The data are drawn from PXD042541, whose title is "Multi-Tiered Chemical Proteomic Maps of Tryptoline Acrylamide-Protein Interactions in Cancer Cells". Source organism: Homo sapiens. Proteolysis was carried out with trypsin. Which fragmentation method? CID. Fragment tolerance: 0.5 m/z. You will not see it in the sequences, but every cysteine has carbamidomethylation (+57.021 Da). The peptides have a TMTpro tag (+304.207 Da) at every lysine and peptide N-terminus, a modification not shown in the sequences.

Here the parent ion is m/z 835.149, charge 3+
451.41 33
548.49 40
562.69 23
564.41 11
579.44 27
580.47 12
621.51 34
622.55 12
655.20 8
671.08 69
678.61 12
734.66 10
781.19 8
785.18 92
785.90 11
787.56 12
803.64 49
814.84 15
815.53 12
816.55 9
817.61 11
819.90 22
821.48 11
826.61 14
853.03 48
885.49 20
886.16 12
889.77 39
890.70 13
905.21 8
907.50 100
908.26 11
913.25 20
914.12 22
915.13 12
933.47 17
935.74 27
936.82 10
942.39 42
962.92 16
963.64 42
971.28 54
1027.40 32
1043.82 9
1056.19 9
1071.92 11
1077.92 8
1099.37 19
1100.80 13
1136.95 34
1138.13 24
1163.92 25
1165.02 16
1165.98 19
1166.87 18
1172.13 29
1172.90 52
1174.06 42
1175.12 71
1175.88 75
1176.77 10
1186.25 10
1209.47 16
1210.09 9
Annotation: y1 451.41 | y2 564.41 | y3 621.51 | y3 M+1 622.55 | b7++ 671.08 | y4 734.66 | b9++ 785.18 | y5 821.48 | b11++ 885.49 | y6 935.74 | y6 M+1 936.82 | b12++ 942.39 | y12++ 963.64 | b14++ 1027.40 | y14++ 1071.92 | y8 1163.92 | y8 M+1 1165.02
Potential peptides:
1) GSENKTDLDNSIGIK	almost certain, 99%
PTMs: only the fixed ones
Explained intensity: 31%
Bonds covered: 9 of 14
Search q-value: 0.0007
Taxon: Homo sapiens
Precursor neutral mass: 2502.425 Da